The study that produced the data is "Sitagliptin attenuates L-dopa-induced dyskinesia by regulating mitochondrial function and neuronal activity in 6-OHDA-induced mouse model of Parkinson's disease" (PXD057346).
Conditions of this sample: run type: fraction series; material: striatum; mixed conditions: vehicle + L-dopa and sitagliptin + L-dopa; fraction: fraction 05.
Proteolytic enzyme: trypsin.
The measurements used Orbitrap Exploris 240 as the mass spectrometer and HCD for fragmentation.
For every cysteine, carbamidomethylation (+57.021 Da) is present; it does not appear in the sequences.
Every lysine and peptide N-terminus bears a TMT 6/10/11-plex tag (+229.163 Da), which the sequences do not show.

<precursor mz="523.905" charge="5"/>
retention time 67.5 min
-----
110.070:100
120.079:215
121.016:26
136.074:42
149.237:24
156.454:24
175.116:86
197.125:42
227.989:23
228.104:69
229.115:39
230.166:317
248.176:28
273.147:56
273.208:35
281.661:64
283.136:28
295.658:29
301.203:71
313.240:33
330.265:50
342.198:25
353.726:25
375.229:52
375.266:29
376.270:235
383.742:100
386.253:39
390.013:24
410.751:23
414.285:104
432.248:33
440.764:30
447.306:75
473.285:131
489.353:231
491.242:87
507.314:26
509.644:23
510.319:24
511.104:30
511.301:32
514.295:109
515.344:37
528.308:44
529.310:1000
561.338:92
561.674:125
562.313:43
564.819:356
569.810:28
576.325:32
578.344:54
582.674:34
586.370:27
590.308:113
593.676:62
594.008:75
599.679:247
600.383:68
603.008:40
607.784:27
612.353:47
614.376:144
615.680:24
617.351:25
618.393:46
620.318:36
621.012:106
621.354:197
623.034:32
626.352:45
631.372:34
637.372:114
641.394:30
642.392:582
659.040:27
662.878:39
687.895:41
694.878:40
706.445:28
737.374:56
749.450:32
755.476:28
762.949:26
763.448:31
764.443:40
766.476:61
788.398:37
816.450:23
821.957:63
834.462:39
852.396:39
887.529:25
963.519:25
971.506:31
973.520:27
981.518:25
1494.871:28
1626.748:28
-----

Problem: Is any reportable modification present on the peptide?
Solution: Yes. Present: oxidation on M8.

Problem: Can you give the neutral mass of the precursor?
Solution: 2614.489 Da, i.e. (m/z − 1.00728) × 5.

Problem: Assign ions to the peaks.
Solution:
ion	m/z
y1 +R	175.116
y4 +PHK	766.476
y4^2	383.742
y5^2 +N	440.764
y6^2 +F	514.295
y7^2 +T	564.819
y8^2 +L	621.354
y9^2 +M(ox)	694.878
y10^3 +K	582.674
y11^3 +D	621.012
b1 +A	301.203
b2 +L	414.285
b3 +D	529.310
b4 +L	642.392
b5 +L	755.476
b7^2 +DK	614.376
b8^2 +M(ox)	687.895
y2-17	515.344
y4-17	749.450
y4-17^2	375.229
y5-17^2	432.248
y8-18^2	612.353
y9-64^2	662.878
b3-18	511.301
a1	273.208
prec-64^5	511.104
int LD	229.115
int LDL	342.198
int DK	473.285
int LDK	586.370
int DKM(ox)	620.318
imm. H	110.070
imm. F	120.079
intact tag	230.166

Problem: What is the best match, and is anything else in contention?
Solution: ALDLLDKM(ox)LTFNPHKR
Match probability: 99%

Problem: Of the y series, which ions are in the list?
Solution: y1, y4, y5, y6, y7, y8, y9, y10 and y11.